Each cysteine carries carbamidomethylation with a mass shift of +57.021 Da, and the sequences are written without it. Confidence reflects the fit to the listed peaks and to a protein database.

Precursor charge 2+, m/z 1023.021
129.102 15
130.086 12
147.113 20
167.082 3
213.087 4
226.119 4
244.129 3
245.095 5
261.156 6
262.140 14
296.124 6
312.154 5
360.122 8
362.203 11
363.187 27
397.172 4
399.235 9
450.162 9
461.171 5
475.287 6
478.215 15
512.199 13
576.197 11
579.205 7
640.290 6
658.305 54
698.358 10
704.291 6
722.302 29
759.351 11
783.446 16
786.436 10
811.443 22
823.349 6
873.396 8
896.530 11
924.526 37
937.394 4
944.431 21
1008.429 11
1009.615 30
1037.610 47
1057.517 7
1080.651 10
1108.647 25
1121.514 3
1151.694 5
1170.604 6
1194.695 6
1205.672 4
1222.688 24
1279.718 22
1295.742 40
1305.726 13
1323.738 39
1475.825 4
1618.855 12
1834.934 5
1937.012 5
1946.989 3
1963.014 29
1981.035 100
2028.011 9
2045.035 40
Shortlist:
* RIENANILIANTPM[Oxidation]DTDK, probability 50%
* RLENANILIANTPM[Oxidation]DTDK, probability 50%
These differ only by I and L, which have the same mass.
What each peak is (top candidate): 129.10 = y1-H2O, 130.09 = y1-NH3, 147.11 = y1, 244.13 = y2-H2O, 262.14 = y2, 360.12 = int(PM[Oxidation]D), 363.19 = y3, 399.24 = b3, 461.17 = int(TPM[Oxidation]D), 478.22 = y4, 576.20 = int(PM[Oxidation]DTD), 658.31 = y6-CH4SO, 698.36 = b6, 704.29 = y6-H2O, 722.30 = y6, 759.35 = y7-CH4SO, 783.45 = a7, 811.44 = b7, 823.35 = y7, 873.40 = y8-CH4SO, 896.53 = a8, 924.53 = b8, 937.39 = y8, 944.43 = y9-CH4SO, 1008.43 = y9, 1009.62 = a9, 1037.61 = b9, 1057.52 = y10-CH4SO, 1080.65 = a10, 1108.65 = b10, 1121.51 = y10, 1170.60 = y11-CH4SO, 1194.70 = a11, 1205.67 = b11-NH3, 1222.69 = b11, 1295.74 = a12, 1305.73 = b12-H2O, 1323.74 = b12, 1618.86 = b15-CH4SO, 1834.93 = b17-CH4SO, 2045.04 = p

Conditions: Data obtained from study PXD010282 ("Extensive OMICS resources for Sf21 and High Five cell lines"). Species in the dataset: Spodoptera frugiperda and Trichoplusia ni. Experimental condition: strain: Sf21; material: cells; extract: tryptic peptides, high pH reversed-phase prefractionated; method: MaxQuant Andromeda peak list, HCD FTMS. Cleavage enzyme: trypsin. Processing: isotope clusters collapsed and converted to charge 1; other peaks left as measured.